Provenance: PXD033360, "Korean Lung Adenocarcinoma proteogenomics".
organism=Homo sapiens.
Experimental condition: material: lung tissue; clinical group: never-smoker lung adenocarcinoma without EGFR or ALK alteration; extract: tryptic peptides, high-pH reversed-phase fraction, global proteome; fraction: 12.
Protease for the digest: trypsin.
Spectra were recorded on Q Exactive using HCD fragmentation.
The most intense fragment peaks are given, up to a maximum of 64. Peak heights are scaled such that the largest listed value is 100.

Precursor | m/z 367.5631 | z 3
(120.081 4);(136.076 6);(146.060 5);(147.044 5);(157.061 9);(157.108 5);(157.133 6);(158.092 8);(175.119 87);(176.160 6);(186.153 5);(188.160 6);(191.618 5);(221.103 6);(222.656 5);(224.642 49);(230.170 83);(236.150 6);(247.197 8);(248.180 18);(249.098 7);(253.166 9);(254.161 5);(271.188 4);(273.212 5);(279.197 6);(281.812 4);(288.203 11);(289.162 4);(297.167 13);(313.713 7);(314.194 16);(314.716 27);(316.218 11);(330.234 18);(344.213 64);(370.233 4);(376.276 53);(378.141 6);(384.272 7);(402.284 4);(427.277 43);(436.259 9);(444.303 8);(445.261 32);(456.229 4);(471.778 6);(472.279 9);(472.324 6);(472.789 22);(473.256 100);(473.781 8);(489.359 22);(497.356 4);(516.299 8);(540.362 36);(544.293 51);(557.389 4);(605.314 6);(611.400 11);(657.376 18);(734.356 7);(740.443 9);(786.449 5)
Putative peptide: (tmt)-NEALIRR, 0.99
Error: +0.9 ppm
Explained intensity: 61%
Bond coverage: 5 of 6
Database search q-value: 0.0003
Taxon: Homo sapiens
Precursor neutral mass: 1099.667 Da
Peak labels: [(157.108, "y1-H2O"), (158.092, "y1-NH3"), (175.119, "y1"), (222.656, "y3²⁺"), (230.170, "tag ion"), (279.197, "y4²⁺"), (314.194, "y2-NH3"), (314.716, "y5²⁺"), (316.218, "a1"), (344.213, "b1"), (370.233, "y6-H2O²⁺"), (427.277, "y3-NH3"), (444.303, "y3"), (445.261, "a2"), (456.229, "b2-NH3"), (473.256, "b2"), (516.299, "a3"), (540.362, "y4-NH3"), (544.293, "b3"), (557.389, "y4"), (611.400, "y5-NH3"), (657.376, "b4"), (740.443, "y6-NH3")]